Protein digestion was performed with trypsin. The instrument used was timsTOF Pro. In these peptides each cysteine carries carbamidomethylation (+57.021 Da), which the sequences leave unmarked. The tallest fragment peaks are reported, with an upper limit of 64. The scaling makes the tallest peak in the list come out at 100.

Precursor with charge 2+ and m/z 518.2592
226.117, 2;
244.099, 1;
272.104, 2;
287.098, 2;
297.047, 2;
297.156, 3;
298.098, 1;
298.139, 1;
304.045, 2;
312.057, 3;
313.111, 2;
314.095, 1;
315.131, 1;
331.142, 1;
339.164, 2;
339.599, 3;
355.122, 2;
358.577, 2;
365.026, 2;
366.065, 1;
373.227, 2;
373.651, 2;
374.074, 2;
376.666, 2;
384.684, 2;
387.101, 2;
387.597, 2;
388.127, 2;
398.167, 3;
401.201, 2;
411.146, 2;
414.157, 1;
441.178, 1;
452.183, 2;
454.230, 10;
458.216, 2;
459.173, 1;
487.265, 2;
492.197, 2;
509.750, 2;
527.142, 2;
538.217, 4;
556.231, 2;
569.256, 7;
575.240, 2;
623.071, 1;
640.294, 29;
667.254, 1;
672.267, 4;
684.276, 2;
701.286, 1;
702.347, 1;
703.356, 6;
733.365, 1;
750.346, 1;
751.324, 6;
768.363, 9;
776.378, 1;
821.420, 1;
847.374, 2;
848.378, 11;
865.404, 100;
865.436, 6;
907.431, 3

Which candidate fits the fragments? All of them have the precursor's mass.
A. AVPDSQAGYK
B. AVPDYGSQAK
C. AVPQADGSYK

Option C, AVPQADGSYK. b and y ions that find a matching peak: 3 for A, 3 for B and 5 for C.

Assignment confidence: 99%
Marked peaks:
ion	m/z
int. PQ	226.117
int. PQA	297.156
int. QAD	315.131
y7++	384.684
y4	454.230
parent-NH3++	509.750
y5	569.256
y6	640.294
y7-H2O	750.346
y7-NH3	751.324
y8-NH3	848.378
y8	865.404